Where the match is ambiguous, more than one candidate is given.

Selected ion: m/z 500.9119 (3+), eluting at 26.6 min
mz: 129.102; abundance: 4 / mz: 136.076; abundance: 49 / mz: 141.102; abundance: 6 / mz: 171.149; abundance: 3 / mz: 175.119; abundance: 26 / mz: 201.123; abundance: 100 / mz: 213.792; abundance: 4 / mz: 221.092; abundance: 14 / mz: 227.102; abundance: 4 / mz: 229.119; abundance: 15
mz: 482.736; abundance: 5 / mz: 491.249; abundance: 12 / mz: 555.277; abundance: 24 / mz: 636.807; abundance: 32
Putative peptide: DLYGAPEASERHR, fairly confident
Modifications: none
Theoretical neutral mass: 1499.7117 Da
Error: +1.4 ppm
Explained intensity: 94%
From protein: CTP synthase (NMQ05_06785, A0ACD4B9K5)
Neutral mass: 1499.714 Da
Marked peaks:
ion	m/z
a2	201.123
Y immonium	136.076
y11^2	636.807
y1	175.119
y10^2	555.277
b2	229.119
int(YG)	221.092
y8^2	491.249
y8-17^2	482.736
int(PE)	227.102

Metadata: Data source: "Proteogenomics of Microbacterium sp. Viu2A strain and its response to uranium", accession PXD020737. Organism of origin: Microbacterium sp. Sample conditions: strain: Viu2A. Protein cleavage by trypsin. Data were collected on Q Exactive HF.